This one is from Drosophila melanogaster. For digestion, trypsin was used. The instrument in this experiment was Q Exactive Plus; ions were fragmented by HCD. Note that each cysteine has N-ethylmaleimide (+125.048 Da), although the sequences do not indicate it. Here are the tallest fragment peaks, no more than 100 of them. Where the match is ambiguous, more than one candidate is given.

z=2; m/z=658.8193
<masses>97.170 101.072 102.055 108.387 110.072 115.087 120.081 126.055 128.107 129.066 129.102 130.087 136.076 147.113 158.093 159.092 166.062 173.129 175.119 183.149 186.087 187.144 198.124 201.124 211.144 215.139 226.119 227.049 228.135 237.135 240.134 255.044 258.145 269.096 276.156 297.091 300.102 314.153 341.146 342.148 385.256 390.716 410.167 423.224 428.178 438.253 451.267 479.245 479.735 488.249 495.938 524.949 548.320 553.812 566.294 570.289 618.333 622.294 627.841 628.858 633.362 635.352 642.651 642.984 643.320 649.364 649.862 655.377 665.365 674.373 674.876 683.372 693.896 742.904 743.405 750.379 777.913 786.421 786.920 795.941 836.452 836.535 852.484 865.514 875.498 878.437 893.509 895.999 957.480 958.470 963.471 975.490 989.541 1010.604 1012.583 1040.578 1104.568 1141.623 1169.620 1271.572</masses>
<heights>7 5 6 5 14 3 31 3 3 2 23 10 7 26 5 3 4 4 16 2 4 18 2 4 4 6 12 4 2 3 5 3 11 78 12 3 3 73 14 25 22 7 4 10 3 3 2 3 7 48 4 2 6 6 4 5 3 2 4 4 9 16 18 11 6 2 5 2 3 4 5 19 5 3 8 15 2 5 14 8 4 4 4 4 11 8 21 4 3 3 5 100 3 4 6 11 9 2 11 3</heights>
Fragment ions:
175.119 y1
385.256 y3
548.320 y4
635.352 y5
750.379 y6
878.437 y7
975.490 y8
488.249 y8(2+)
342.148 b2
158.093 y1-NH3
957.480 y8-H2O
958.470 y8-NH3
479.245 y8-H2O(2+)
479.735 y8-NH3(2+)
314.153 a2
341.146 internal PQD
428.178 internal PQDS
101.072 Q immonium
136.076 Y immonium
Rank 1: CLPQDSYPIR
Conf.: 0.99
Modified residues: only the fixed ones
Elemental formula: C58H89N15O18S
Theoretical neutral mass: 1315.6231 Da
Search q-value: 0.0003
Measured neutral mass: 1315.624 Da
Residues the ladder does not order: C1-L2, P8-I9